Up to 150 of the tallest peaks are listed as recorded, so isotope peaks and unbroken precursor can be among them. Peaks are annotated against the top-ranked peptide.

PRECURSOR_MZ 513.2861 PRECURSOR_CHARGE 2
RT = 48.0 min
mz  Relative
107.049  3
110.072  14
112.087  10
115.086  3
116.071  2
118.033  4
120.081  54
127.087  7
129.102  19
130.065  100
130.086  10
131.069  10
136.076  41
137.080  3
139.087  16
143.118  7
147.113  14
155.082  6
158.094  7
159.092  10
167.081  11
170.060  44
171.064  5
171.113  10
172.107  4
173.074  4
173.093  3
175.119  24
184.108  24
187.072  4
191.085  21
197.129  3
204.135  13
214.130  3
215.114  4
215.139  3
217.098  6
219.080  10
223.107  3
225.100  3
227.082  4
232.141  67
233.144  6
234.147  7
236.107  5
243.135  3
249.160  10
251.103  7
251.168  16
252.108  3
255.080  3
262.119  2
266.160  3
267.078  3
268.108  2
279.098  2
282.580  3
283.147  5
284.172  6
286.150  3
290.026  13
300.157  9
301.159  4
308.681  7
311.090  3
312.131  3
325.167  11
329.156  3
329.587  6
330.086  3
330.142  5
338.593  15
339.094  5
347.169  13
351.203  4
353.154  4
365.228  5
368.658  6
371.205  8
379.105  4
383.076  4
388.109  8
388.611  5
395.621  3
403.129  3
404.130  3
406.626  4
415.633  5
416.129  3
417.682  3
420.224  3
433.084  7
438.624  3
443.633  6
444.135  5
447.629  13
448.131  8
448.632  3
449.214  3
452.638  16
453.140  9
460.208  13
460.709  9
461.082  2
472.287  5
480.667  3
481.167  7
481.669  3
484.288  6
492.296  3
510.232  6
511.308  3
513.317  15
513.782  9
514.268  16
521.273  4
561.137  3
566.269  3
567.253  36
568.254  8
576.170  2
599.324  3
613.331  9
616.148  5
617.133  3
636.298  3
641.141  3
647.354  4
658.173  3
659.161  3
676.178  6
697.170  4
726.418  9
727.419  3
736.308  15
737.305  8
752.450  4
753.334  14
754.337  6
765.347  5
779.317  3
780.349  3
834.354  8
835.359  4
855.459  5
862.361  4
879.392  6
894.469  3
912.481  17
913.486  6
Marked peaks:
m/z 147.113: y_1 +K
m/z 284.172: y_2 +H
m/z 371.205: y_3 +S
m/z 484.288: y_4 +I
m/z 613.331: y_5 +E
m/z 726.418: y_6 +L
m/z 855.459: y_7 +E
m/z 912.481: y_8 +G
m/z 171.113: b_2 +LG
m/z 300.157: b_3 +E
m/z 129.102: y_1-H2O
m/z 130.086: y_1-NH3
m/z 266.160: y_2-H2O
m/z 894.469: y_8-H2O
m/z 143.118: a_2
m/z 110.072: imm H
m/z 727.419: y_6+i
m/z 913.486: y_8+i
Sequence: LGELEISHK [0.90]
Modified residues: none
Molecular formula: C45H76N12O15
Calculated mass: 1024.5553 Da
Intensity explained: 12%
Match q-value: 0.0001
Protein match: Serine/threonine protein phosphatase 2A regulatory subunit (101735318, A0A8R2AG70)
Residues: 444-452
Taxon: Bombyx mori
Observed mass: 1024.558 Da

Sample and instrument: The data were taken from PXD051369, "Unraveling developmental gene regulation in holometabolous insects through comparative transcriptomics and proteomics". The origin of the sample is Bombyx mori. Experimental condition: material: whole animal; time: egg, freshly laid (white); stage: egg. Protease used: trypsin. Run on Orbitrap Exploris 480, fragmented with HCD.